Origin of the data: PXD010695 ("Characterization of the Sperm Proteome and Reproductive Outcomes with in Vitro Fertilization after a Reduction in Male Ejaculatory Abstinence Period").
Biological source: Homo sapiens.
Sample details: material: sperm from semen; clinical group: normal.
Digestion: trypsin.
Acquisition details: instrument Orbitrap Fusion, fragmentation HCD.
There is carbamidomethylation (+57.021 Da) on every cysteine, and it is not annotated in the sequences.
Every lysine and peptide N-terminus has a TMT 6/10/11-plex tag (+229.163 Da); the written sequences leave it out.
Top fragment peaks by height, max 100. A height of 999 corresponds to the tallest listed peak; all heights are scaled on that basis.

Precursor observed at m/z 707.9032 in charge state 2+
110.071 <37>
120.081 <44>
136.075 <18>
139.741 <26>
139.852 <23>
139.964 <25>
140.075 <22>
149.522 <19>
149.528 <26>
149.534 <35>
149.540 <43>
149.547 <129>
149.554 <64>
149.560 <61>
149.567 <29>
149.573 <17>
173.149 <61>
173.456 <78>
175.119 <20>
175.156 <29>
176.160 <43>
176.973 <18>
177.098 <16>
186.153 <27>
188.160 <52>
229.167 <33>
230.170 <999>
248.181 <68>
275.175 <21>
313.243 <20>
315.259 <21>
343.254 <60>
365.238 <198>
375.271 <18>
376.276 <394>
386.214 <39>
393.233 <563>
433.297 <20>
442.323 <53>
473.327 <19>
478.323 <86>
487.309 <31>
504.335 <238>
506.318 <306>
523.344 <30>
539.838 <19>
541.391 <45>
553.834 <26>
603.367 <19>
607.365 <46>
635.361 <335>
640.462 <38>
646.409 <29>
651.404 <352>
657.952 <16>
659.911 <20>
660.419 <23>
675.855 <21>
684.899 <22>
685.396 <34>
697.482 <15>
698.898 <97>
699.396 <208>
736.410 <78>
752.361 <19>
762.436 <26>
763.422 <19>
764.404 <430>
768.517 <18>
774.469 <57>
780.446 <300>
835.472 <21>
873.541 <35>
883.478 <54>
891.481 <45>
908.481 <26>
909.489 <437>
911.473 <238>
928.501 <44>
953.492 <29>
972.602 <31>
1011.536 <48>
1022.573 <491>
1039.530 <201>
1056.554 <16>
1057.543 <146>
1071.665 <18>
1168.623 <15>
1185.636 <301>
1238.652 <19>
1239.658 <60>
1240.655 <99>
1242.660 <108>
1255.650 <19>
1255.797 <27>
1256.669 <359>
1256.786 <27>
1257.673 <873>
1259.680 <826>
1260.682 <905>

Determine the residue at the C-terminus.
Lysine, K.

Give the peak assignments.
230.170,intact tag
393.233,b1+
1022.573,y6+
909.489,y5+
764.404,b4+
376.276,y1+
651.404,y3+
635.361,b3+
506.318,b2+
780.446,y4+
911.473,b5+
504.335,y2+
699.396,parent-NH3++
1039.530,b6+
365.238,a1+
698.898,parent-H2O++
478.323,a2+
736.410,a4+
883.478,a5+
1011.536,a6+
607.365,a3+
891.481,y5-H2O+
120.081,F immonium
487.309,y2-NH3+
762.436,y4-H2O+
763.422,y4-NH3+
136.075,Y immonium

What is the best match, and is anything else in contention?
#1 YIEEFQK 99%

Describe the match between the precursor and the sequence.
Error +0.6 ppm vs. calculated m/z 707.9028.